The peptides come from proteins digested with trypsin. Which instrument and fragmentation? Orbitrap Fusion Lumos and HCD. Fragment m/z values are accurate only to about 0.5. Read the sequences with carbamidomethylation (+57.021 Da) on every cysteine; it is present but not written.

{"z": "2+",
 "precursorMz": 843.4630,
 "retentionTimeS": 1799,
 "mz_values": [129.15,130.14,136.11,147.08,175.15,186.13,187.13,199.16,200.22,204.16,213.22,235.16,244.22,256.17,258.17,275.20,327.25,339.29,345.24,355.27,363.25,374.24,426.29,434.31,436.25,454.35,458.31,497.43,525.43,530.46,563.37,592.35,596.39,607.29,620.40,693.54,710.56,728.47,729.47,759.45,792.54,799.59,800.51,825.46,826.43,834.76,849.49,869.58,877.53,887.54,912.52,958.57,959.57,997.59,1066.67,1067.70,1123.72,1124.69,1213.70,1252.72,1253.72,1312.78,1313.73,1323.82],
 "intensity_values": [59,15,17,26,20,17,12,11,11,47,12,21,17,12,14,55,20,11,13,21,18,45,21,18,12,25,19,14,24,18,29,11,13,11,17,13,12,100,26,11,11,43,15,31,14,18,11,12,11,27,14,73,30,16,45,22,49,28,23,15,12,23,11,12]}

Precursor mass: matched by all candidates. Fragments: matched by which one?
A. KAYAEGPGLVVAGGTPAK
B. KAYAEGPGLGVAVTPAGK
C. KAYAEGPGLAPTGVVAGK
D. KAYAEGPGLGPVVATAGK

C, peptide KAYAEGPGLAPTGVVAGK. Matched fragment ions of the b and y series: 16 for A, 17 for B, 22 for C and 15 for D.

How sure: confident, 99%
Annotated peaks:
147.08	y1
204.16	y2
275.20	y3
374.24	y4
530.46	y6
728.47	y8
799.59	y9
912.52	y10
1066.67	y12
1123.72	y13
1252.72	y14
1323.82	y15
200.22	b2
363.25	b3
434.31	b4
563.37	b5
620.40	b6
887.54	b9
958.57	b10
1213.70	b13
1312.78	b14
129.15	y1-H2O
186.13	y2-H2O
258.17	y3-NH3
345.24	b3-H2O
869.58	b9-H2O
592.35	a6
834.76	precursor-H2O 2+
136.11	Y immonium
729.47	y8 isotope
800.51	y9 isotope
959.57	b10 isotope
1067.70	y12 isotope
1124.69	y13 isotope
1253.72	y14 isotope
1313.73	b14 isotope